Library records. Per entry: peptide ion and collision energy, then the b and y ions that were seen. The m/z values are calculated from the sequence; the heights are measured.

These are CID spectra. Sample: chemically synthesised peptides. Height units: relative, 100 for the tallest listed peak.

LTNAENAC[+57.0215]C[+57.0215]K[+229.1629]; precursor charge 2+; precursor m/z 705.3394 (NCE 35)
Masse 215.139 Int. 3 <b2>
Masse 329.182 Int. 5 <b3>
Masse 376.276 Int. 47 <y1>
Masse 400.219 Int. 21 <b4>
Masse 441.212 Int. 6 <y5 2+>
Masse 505.733 Int. 8 <y6 2+>
Masse 529.262 Int. 29 <b5>
Masse 536.306 Int. 81 <y2>
Masse 541.252 Int. 5 <y7 2+>
Masse 598.273 Int. 74 <y8 2+>
Masse 643.305 Int. 19 <b6>
Masse 648.797 Int. 10 <y9 2+>
Masse 714.342 Int. 8 <b7>
Masse 767.374 Int. 81 <y4>
Masse 874.372 Int. 13 <b8>
Masse 881.417 Int. 100 <y5>
Masse 1010.460 Int. 45 <y6>
Masse 1034.403 Int. 11 <b9>
Masse 1081.497 Int. 16 <y7>
Masse 1195.540 Int. 3 <y8>

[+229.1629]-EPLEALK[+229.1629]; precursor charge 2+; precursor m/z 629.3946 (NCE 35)
Masse 359.213 Int. 64 <b1>
Masse 376.276 Int. 17 <y1>
Masse 450.292 Int. 3 <y6 2+>
Masse 456.266 Int. 1 <b2>
Masse 489.360 Int. 11 <y2>
Masse 560.397 Int. 25 <y3>
Masse 569.350 Int. 6 <b3>
Masse 689.440 Int. 10 <y4>
Masse 698.392 Int. 16 <b4>
Masse 769.429 Int. 8 <b5>
Masse 802.524 Int. 3 <y5>
Masse 882.513 Int. 10 <b6>
Masse 899.576 Int. 100 <y6>

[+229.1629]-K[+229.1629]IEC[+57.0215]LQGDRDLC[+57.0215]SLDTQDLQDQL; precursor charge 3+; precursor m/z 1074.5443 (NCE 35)
Masse 415.281 Int. 3 <b3 2+>
Masse 495.296 Int. 2 <b4 2+>
Masse 503.246 Int. 3 <y4>
Masse 587.428 Int. 6 <b1>
Masse 616.330 Int. 8 <y5>
Masse 644.378 Int. 1 <b7 2+>
Masse 700.512 Int. 2 <b2>
Masse 701.892 Int. 22 <b8 2+>
Masse 731.357 Int. 5 <y6>
Masse 779.942 Int. 6 <b9 2+>
Masse 829.555 Int. 8 <b3>
Masse 837.456 Int. 33 <b10 2+>
Masse 859.416 Int. 5 <y7>
Masse 893.998 Int. 18 <b11 2+>
Masse 960.463 Int. 16 <y8>
Masse 967.942 Int. 3 <y16 2+>
Masse 974.013 Int. 15 <b12 2+>
Masse 996.452 Int. 3 <y17 2+>
Masse 1017.529 Int. 19 <b13 2+>
Masse 1060.482 Int. 5 <y18 2+>
Masse 1102.669 Int. 2 <b5>
Masse 1131.585 Int. 100 <b15 2+>
Masse 1182.109 Int. 16 <b16 2+>
Masse 1188.574 Int. 2 <y10>
Masse 1230.728 Int. 5 <b6>
Masse 1246.138 Int. 19 <b17 2+>
Masse 1275.606 Int. 3 <y11>
Masse 1287.750 Int. 4 <b7>
Masse 1303.651 Int. 61 <b18 2+>
Masse 1360.193 Int. 47 <b19 2+>
Masse 1402.776 Int. 7 <b8>
Masse 1424.223 Int. 35 <b20 2+>
Masse 1435.637 Int. 2 <y12>
Masse 1481.736 Int. 28 <b21 2+>
Masse 1545.766 Int. 2 <b22 2+>
Masse 1548.721 Int. 2 <y13>
Masse 1673.905 Int. 2 <b10>
Masse 1819.849 Int. 2 <y15>
Masse 1991.897 Int. 3 <y17>

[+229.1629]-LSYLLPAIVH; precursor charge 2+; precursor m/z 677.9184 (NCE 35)
Masse 255.145 Int. 19 <y2>
Masse 343.254 Int. 4 <b1>
Masse 368.229 Int. 5 <y3>
Masse 381.747 Int. 2 <y7 2+>
Masse 430.286 Int. 2 <b2>
Masse 439.266 Int. 2 <y4>
Masse 506.795 Int. 1 <y9 2+>
Masse 536.319 Int. 30 <y5>
Masse 593.350 Int. 6 <b3>
Masse 649.403 Int. 7 <y6>
Masse 706.434 Int. 18 <b4>
Masse 762.487 Int. 2 <y7>
Masse 819.518 Int. 100 <b5>
Masse 916.570 Int. 1 <b6>
Masse 925.551 Int. 2 <y8>
Masse 987.608 Int. 34 <b7>
Masse 1012.583 Int. 5 <y9>
Masse 1100.692 Int. 52 <b8>
Masse 1199.760 Int. 80 <b9>

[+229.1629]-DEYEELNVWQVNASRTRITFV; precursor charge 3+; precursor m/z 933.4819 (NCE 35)
Masse 345.197 Int. 17 <b1>
Masse 474.240 Int. 23 <b2>
Masse 632.362 Int. 3 <y11 2+>
Masse 635.388 Int. 7 <y5>
Masse 637.303 Int. 20 <b3>
Masse 696.391 Int. 7 <y12 2+>
Masse 736.435 Int. 13 <y6>
Masse 766.346 Int. 40 <b4>
Masse 789.431 Int. 17 <y13 2+>
Masse 838.965 Int. 7 <y14 2+>
Masse 892.536 Int. 3 <y7>
Masse 895.388 Int. 100 <b5>
Masse 895.987 Int. 40 <y15 2+>
Masse 952.529 Int. 47 <y16 2+>
Masse 1008.472 Int. 40 <b6>
Masse 1017.050 Int. 40 <y17 2+>
Masse 1032.005 Int. 20 <b15 2+>
Masse 1050.605 Int. 3 <y9>
Masse 1081.571 Int. 20 <y18 2+>
Masse 1082.529 Int. 13 <b16 2+>
Masse 1122.515 Int. 57 <b7>
Masse 1160.580 Int. 3 <b17 2+>
Masse 1163.103 Int. 67 <y19 2+>
Masse 1164.648 Int. 23 <y10>
Masse 1221.584 Int. 57 <b8>
Masse 1227.624 Int. 77 <y20 2+>
Masse 1263.717 Int. 10 <y11>
Masse 1407.663 Int. 10 <b9>
Masse 1535.722 Int. 3 <b10>

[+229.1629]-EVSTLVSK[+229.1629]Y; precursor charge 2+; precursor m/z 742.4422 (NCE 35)
Masse 359.213 Int. 71 <b1>
Masse 458.281 Int. 41 <b2>
Masse 539.339 Int. 24 <y2>
Masse 545.313 Int. 28 <b3>
Masse 563.339 Int. 2 <y8 2+>
Masse 626.371 Int. 100 <y3>
Masse 646.361 Int. 39 <b4>
Masse 651.905 Int. 97 <b8 2+>
Masse 725.440 Int. 66 <y4>
Masse 759.445 Int. 59 <b5>
Masse 838.524 Int. 40 <y5>
Masse 858.513 Int. 76 <b6>
Masse 939.571 Int. 39 <y6>
Masse 945.545 Int. 22 <b7>
Masse 1026.603 Int. 95 <y7>
Masse 1125.672 Int. 63 <y8>

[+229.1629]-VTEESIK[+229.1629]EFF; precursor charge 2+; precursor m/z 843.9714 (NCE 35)
Masse 329.239 Int. 20 <b1>
Masse 430.286 Int. 8 <b2>
Masse 559.329 Int. 21 <b3>
Masse 623.376 Int. 53 <b7 2+>
Masse 679.856 Int. 2 <y9 2+>
Masse 688.371 Int. 100 <b4>
Masse 761.432 Int. 84 <b9 2+>
Masse 775.404 Int. 16 <b5>
Masse 799.455 Int. 28 <y4>
Masse 888.488 Int. 12 <b6>
Masse 912.539 Int. 9 <y5>
Masse 999.571 Int. 30 <y6>
Masse 1128.614 Int. 22 <y7>
Masse 1257.656 Int. 12 <y8>
Masse 1358.704 Int. 47 <y9>
Masse 1374.788 Int. 1 <b8>

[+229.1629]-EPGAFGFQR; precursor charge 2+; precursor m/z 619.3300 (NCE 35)
Masse 175.119 Int. 1 <y1>
Masse 359.213 Int. 51 <b1>
Masse 440.227 Int. 2 <y8 2+>
Masse 456.266 Int. 2 <b2>
Masse 507.267 Int. 3 <y4>
Masse 513.287 Int. 3 <b3>
Masse 584.324 Int. 11 <b4>
Masse 654.336 Int. 4 <y5>
Masse 725.373 Int. 2 <y6>
Masse 731.393 Int. 10 <b5>
Masse 782.394 Int. 3 <y7>
Masse 788.414 Int. 15 <b6>
Masse 879.447 Int. 100 <y8>
Masse 935.482 Int. 10 <b7>
Masse 1063.541 Int. 8 <b8>

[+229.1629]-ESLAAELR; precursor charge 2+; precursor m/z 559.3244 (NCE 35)
Masse 175.119 Int. 6 <y1>
Masse 288.203 Int. 66 <y2>
Masse 359.213 Int. 7 <b1>
Masse 446.245 Int. 8 <b2>
Masse 488.283 Int. 2 <y4>
Masse 630.366 Int. 16 <b4>
Masse 672.404 Int. 3 <y6>
Masse 701.403 Int. 23 <b5>
Masse 759.436 Int. 13 <y7>
Masse 830.446 Int. 100 <b6>
Masse 943.530 Int. 10 <b7>

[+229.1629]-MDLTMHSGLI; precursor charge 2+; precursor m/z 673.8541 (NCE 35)
Masse 361.211 Int. 1 <b1>
Masse 389.239 Int. 1 <y4>
Masse 476.238 Int. 16 <b2>
Masse 479.738 Int. 23 <b6 2+>
Masse 523.254 Int. 49 <b7 2+>
Masse 526.298 Int. 9 <y5>
Masse 551.765 Int. 42 <b8 2+>
Masse 589.322 Int. 4 <b3>
Masse 608.307 Int. 100 <b9 2+>
Masse 657.339 Int. 6 <y6>
Masse 690.369 Int. 8 <b4>
Masse 758.387 Int. 2 <y7>
Masse 821.410 Int. 24 <b5>
Masse 871.471 Int. 8 <y8>
Masse 958.469 Int. 13 <b6>
Masse 986.498 Int. 1 <y9>

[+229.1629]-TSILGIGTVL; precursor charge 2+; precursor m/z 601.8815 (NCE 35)
Masse 231.170 Int. 15 <y2>
Masse 389.239 Int. 46 <y4>
Masse 531.334 Int. 8 <b3>
Masse 559.345 Int. 23 <y6>
Masse 644.418 Int. 23 <b4>
Masse 672.429 Int. 8 <y7>
Masse 814.524 Int. 100 <b6>
Masse 972.593 Int. 23 <b8>